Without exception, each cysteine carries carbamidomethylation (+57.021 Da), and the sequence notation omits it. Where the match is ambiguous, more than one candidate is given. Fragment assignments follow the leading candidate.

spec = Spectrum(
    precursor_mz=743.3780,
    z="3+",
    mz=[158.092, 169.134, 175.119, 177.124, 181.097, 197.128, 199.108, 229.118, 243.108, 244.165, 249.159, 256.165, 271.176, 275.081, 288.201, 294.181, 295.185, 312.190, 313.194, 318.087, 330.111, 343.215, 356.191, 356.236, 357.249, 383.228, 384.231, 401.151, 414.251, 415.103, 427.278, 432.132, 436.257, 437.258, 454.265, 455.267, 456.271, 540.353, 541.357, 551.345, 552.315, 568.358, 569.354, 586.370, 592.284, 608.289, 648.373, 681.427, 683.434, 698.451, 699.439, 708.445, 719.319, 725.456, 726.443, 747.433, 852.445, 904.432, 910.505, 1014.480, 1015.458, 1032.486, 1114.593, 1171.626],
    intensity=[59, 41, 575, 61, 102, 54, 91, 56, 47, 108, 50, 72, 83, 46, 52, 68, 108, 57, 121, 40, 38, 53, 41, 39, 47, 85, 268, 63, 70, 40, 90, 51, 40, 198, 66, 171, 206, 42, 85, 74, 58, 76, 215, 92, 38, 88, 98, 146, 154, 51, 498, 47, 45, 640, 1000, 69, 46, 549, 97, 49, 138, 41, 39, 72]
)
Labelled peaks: {"y8": 904.432, "y9-NH3": 1015.458, "y5": 608.289, "b2": 229.118, "y6-NH3": 719.319, "y9": 1032.486}
Peptide call: IDMTAPVLNQIQPAQGPFCK (confidence 0.60)

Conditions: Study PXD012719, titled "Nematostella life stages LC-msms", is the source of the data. The sample is from Nematostella vectensis. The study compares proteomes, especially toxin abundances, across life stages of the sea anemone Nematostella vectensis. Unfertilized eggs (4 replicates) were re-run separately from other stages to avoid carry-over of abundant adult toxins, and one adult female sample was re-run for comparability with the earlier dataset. Proteolytic enzyme: trypsin. The experiment used Q Exactive as its mass spectrometer. These are deconvoluted peaks, so an ion of higher charge, the precursor included, can appear at its 1+ m/z.